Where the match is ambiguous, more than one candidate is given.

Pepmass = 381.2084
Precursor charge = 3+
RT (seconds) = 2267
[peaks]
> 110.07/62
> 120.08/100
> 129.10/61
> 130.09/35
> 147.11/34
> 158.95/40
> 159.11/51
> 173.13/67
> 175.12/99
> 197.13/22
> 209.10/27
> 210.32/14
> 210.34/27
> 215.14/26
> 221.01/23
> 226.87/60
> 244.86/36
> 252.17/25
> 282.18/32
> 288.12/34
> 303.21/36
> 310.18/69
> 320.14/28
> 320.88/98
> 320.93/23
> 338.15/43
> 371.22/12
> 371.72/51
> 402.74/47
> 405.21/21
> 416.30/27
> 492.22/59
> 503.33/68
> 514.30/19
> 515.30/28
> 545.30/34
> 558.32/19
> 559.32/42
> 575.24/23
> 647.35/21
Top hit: HAEPGFSLKR
Match confidence: 99%
Runners-up: n/a
PTMs: none | Precursor mass error: -0.5 ppm | Intensity explained: 39% | Cleavages seen: 7 of 9 | Source protein: Membrane-associated tyrosine- and threonine-specific cdc2-inhibitory kinase (PKMYT1, Q99640) | Precursor neutral mass: 1140.603 Da | Order not fixed by the main ion series: H1-A2, P4-G5
Peak identities:
110.07 imm(H)
120.08 imm(F)
175.12 y1
209.10 b2
252.17 y4++
303.21 y2
320.14 b3-H2O
338.15 b3
402.74 y7++
405.21 int. GFSL
416.30 y3
492.22 b5
503.33 y4

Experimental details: The biological source of the sample is Homo sapiens. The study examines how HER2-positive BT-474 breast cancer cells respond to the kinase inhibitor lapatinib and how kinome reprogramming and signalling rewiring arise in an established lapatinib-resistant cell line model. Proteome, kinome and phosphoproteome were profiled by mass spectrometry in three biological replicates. Peptides were produced with trypsin as the protease. Fragmentation: HCD.